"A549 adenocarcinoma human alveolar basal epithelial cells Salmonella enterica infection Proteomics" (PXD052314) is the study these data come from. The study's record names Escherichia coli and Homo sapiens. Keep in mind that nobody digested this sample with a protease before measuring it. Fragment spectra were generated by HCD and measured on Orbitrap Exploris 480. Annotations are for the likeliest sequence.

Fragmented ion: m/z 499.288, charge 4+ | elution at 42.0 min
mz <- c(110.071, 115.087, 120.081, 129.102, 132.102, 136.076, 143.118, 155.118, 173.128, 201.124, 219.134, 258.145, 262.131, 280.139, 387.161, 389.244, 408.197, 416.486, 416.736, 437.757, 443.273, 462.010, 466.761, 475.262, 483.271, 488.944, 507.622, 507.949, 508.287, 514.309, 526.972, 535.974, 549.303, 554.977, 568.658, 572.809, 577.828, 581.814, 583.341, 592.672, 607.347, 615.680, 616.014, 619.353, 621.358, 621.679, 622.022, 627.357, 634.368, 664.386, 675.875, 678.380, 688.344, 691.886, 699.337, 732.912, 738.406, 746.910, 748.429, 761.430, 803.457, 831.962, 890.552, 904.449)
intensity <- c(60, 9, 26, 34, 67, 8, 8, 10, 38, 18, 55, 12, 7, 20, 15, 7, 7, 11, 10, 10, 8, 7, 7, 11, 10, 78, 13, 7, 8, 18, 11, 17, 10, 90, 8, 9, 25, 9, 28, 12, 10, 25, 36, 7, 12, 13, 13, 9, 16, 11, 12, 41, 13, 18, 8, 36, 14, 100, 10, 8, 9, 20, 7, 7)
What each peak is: 132.102 y_1 +I, 219.134 y_2 +S, 389.244 y_4 +GI, 280.139 b_3 +AAH, 408.197 b_4 +Q, 664.386 b_6 +KK, 890.552 b_8 +IL, 514.309 b_9²⁺ +H, 621.358 b_11²⁺ +VD, 678.380 b_12²⁺ +N, 746.910 b_13²⁺ +H, 803.457 b_14²⁺ +I, 535.974 b_14³⁺, 831.962 b_15²⁺ +G, 554.977 b_15³⁺, 592.672 b_16³⁺ +I, 621.679 b_17³⁺ +S, 201.124 y_2-H2O, 475.262 y_9-H2O²⁺, 262.131 b_3-H2O, 738.406 b_13-NH3²⁺, 115.087 a_2, 258.145 internal GIS, 110.071 H immonium
Likeliest peptide: AAHQKKILHVDNHIGISI, 0.99
PTMs: none; Elemental formula: C89H148N28O24; Theoretical neutral mass: 1993.1221 Da; Explained intensity: 50%; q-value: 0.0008; Organism: Homo sapiens; Neutral mass: 1993.123 Da; Order not fixed by the main ion series: A1-H3, V10-D11